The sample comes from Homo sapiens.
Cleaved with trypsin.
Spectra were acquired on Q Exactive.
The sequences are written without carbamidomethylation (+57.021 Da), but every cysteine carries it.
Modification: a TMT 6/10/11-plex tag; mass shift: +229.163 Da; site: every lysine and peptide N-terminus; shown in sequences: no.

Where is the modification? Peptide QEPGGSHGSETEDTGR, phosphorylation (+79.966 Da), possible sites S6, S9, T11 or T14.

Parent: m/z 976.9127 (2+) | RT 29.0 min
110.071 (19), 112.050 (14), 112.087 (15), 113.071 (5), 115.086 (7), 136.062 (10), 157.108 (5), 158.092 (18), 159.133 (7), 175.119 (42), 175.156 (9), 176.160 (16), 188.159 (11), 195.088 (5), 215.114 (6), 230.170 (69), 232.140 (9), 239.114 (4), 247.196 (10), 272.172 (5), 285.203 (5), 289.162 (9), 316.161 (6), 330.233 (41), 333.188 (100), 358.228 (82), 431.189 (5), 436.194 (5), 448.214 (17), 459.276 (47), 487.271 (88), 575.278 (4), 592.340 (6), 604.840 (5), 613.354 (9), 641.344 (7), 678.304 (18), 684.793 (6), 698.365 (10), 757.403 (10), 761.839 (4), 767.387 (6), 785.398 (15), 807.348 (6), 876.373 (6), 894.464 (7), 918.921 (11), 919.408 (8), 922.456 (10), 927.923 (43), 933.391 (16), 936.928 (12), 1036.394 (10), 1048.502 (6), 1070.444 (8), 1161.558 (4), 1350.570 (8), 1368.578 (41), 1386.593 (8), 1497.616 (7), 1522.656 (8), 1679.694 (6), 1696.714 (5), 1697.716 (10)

A fit to y6+ at 678.304 and y7+ at 807.348 is obtained with S9 and not with T11. The signal assigned to b6+ at 785.398 and b7+ at 922.456 is compatible with S9 and not with S6. A modification at S9 accounts for y3+ at 333.188, y4+ at 448.214 and y6+ at 678.304, whereas one at T14 does not. Assigned site S9: QEPGGSHGS(ph)ETEDTGR.

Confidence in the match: very strong
Assigned peaks:
175.119	y1+
232.140	y2+
333.188	y3+
448.214	y4+
678.304	y6+
807.348	y7+
358.228	b1+
487.271	b2+
641.344	b4+
698.365	b5+
785.398	b6+
922.456	b7+
157.108	y1-H2O+
158.092	y1-NH3+
215.114	y2-NH3+
316.161	y3-NH3+
431.189	y4-NH3+
876.373	y8-H3PO4+
933.391	y9-H3PO4+
1070.444	y10-H3PO4+
1368.578	y14-H3PO4+
684.793	y14-H3PO4++
1497.616	y15-H3PO4+
767.387	b6-H2O+
1048.502	b9-H3PO4+
1522.656	b13-H3PO4+
761.839	b13-H3PO4++
330.233	a1+
459.276	a2+
613.354	a4+
757.403	a6+
894.464	a7+
927.923	precursor-H3PO4++
195.088	int. HG
436.194	int. PGGSH
110.071	imm H
112.087	imm R-NH3
230.170	whole tag